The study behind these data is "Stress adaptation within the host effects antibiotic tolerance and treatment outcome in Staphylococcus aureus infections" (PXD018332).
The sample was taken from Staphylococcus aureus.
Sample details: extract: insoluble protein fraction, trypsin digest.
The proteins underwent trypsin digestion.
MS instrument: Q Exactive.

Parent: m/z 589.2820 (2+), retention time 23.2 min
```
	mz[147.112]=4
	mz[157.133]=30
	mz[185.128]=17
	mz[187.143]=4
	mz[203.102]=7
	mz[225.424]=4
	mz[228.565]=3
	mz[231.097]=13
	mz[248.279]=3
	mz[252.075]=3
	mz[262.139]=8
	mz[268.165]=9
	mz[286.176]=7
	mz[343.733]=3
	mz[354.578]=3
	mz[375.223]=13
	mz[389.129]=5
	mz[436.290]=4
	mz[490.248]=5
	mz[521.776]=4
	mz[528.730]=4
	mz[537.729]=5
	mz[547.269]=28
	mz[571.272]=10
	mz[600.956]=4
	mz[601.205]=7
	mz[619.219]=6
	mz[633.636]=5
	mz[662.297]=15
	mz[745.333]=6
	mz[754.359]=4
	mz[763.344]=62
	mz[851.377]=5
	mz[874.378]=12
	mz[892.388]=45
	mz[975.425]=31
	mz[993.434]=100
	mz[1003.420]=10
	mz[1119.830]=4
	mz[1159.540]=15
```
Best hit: ALTETDGDIDK
Assignment confidence: very high
Other candidates: none close
Elemental formula: C48H80N12O22
Monoisotopic mass: 1176.5510 Da
Precursor mass error: -1.3 ppm
Explained intensity: 79%
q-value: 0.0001
Organism: Staphylococcus aureus
Explained peaks: 147.11: y1 | 262.14: y2 | 375.22: y3 | 490.25: y4 | 547.27: y5 | 662.30: y6 | 763.34: y7 | 892.39: y8 | 993.43: y9 | 185.13: b2 | 286.18: b3 | 745.33: y7-18 | 874.38: y8-18 | 975.43: y9-18 | 268.17: b3-18 | 157.13: a2 | 203.10: internal TE-28 | 231.10: internal TE | 389.13: internal TDGD